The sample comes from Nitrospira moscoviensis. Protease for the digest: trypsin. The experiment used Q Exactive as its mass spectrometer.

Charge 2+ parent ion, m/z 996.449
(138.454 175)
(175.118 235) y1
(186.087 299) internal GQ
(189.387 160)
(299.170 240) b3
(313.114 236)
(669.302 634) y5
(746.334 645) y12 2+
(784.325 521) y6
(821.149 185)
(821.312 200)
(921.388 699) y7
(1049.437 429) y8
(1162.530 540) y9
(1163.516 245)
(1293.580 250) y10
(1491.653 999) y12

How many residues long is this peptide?
It has 17 residues.

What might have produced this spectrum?
LGQSDPTMLQHDMEAYR (prob. 99%)